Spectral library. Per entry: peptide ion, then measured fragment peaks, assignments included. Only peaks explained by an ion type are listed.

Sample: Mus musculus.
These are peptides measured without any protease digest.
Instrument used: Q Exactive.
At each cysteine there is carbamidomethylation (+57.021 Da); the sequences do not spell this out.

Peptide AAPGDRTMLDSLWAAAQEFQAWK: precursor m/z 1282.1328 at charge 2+
```text
101.071[9] = immonium Q
120.081[12] = immonium F
129.102[10] = y1-H2O
143.081[9] = b2
159.091[24] = immonium W
271.140[10] = int. AAQ
329.144[19] = int. AQE
342.176[9] = int. AAAQ
400.182[18] = int. AAQE
405.176[26] = int. QEF
800.371[9] = b8
913.452[15] = b9
1016.496[10] = b19^2
1028.478[33] = b10
1210.588[9] = b12-H2O
1228.598[56] = b12
1396.662[9] = b13-H2O
1414.680[100] = b13
1457.722[8] = a14
1467.706[10] = b14-H2O
1485.723[96] = b14
1538.730[9] = b15-H2O
1556.751[74] = b15
1627.792[63] = b16
1755.827[14] = b17
1884.881[33] = b18
```
Confidence: 90%

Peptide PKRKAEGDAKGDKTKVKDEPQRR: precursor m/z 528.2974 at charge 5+
```text
175.119[1] = y1
556.331[5] = y4
667.362[1] = y5-H2O
685.375[9] = y5
882.478[4] = b8
928.493[2] = y7
953.511[1] = b9
1027.562[4] = y8
1081.614[1] = b10
1155.661[3] = y9
1253.660[5] = b12
1256.705[4] = y10
1367.784[1] = y11-NH3
1381.757[4] = b13
1384.803[4] = y11
1556.849[4] = y13
1755.990[6] = y15
1928.029[2] = y17
1935.075[3] = b18-H2O
1953.082[7] = b18
2082.123[2] = b19
2540.390[4] = y22
2637.444[100] = parent
```
Confidence: 99%

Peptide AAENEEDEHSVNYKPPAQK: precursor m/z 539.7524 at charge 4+
```text
102.055[33] = immonium E
110.071[16] = immonium H
115.087[75] = a2
129.102[100] = y1-H2O
136.076[23] = immonium Y
143.081[47] = b2
147.113[16] = y1
270.660[8] = y5^2
443.260[15] = y4
523.298[9] = y5-NH3
668.410[9] = y6
1268.666[15] = y11
1397.697[9] = y12
1512.746[29] = y13
1641.777[24] = y14
1752.833[19] = y15-H2O
1770.817[22] = y15
1884.851[25] = y16
1995.903[54] = y17-H2O
```
Confidence: 99%